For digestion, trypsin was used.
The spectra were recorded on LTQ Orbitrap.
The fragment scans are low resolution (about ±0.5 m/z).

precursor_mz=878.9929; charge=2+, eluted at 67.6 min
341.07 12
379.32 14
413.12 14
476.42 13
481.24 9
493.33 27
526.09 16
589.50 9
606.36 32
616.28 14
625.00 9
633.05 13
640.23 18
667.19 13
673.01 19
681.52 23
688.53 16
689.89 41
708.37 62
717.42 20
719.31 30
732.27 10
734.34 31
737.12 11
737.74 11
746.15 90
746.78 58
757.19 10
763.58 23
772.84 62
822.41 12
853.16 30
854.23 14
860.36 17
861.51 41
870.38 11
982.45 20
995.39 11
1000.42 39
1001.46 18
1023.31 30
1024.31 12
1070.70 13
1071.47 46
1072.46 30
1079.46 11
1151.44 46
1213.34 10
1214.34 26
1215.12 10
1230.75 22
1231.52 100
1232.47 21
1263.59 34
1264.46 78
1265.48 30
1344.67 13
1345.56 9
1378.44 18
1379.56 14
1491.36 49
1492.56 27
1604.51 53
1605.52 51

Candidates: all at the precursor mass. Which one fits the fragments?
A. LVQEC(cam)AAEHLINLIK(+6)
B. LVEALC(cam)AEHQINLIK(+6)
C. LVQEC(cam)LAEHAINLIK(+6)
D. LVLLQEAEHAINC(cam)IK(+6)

Pick B, LVEALC(cam)AEHQINLIK(+6). Compare the matched b and y ions: 15 for A, 25 for B, 14 for C and 6 for D.

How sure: 0.99
Fragment ions: 493.33 y4, 606.36 y5, 734.34 y6, 1000.42 y8, 1071.47 y9, 1231.52 y10, 616.28 y10 2+, 1344.67 y11, 673.01 y11 2+, 708.37 y12 2+, 772.84 y13 2+, 822.41 y14 2+, 413.12 b4, 526.09 b5, 757.19 b7, 1023.31 b9, 1151.44 b10, 1264.46 b11, 1378.44 b12, 689.89 b12 2+, 746.15 b13 2+, 982.45 y8-H2O, 995.39 a9, 1001.46 y8 iso1, 1024.31 b9 iso1, 1072.46 y9 iso1, 1232.47 y10 iso1, 1265.48 b11 iso1, 1345.56 y11 iso1, 1379.56 b12 iso1